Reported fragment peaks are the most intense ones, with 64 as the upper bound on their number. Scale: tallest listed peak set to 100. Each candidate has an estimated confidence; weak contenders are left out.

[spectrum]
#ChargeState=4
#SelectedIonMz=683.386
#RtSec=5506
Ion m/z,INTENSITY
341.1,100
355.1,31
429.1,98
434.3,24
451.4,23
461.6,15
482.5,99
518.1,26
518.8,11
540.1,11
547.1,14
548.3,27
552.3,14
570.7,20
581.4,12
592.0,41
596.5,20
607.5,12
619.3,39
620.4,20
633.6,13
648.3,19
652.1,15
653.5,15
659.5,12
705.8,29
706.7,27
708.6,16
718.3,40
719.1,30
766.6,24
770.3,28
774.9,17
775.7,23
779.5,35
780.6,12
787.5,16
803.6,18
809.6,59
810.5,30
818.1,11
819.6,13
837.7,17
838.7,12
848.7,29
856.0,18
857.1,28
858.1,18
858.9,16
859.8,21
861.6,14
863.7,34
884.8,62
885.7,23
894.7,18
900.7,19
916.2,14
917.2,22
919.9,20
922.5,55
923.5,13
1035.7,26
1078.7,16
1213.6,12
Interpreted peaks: none
Best match: not identified
Measured neutral mass: 2729.515 Da

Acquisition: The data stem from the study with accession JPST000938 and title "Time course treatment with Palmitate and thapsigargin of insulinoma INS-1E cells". Sample source (organism): Rattus rattus. Recorded for this sample: material: INS-1E insulinoma cells; strain: INS-1E. The sample was digested using trypsin. These are CID spectra acquired on LTQ Orbitrap Velos. Fragments were measured at unit resolution, so match them within 0.5 m/z.